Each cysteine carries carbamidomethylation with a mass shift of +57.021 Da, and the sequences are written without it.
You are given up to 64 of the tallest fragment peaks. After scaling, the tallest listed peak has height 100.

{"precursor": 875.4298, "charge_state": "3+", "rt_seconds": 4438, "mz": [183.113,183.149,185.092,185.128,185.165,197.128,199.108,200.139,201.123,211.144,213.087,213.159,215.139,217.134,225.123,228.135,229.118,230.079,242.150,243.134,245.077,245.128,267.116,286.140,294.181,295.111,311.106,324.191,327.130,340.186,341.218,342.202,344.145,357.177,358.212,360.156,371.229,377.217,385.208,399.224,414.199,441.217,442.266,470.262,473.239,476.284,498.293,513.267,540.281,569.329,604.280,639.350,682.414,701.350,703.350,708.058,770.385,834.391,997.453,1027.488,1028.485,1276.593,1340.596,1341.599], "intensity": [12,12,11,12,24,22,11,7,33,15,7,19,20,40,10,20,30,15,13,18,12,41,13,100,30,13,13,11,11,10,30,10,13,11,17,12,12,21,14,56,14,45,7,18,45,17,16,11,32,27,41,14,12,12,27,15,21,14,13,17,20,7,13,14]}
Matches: {"GVEIVAINDP[Oxidation]FIDLDYMVYM[Oxidation]FK": "near certain, 98%"}
Formula: C122H182N24O36S2 | Calculated monoisotopic mass: 2623.2590 Da | Cleavages seen: 12 of 21 | Order taken from the database: G1-E3, N8-I12, D13-D15, F21-K22
Assigned peaks: 286.140 = b3 | 294.181 = y2 | 324.191 = int(VEI-H2O) | 342.202 = int(VEI) | 344.145 = int(DLD) | 371.229 = a4 | 377.217 = y3-CH4SO | 399.224 = b4 | 414.199 = int(AIND) | 441.217 = y3 | 498.293 = b5 | 540.281 = y4-CH4SO | 569.329 = b6 | 604.280 = y4 | 639.350 = y5-CH4SO | 682.414 = b7 | 703.350 = y5 | 834.391 = y6 | 997.453 = y7 | 1028.485 = y16^2+ | 1276.593 = y10-CH4SO | 1340.596 = y10 | 1341.599 = y10 iso1

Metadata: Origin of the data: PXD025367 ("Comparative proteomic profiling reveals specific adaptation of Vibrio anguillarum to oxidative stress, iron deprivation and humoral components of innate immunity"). Recorded for this sample: organism: Vibrio anguillarum. Digest: trypsin. Spectra were recorded on Q Exactive using HCD fragmentation.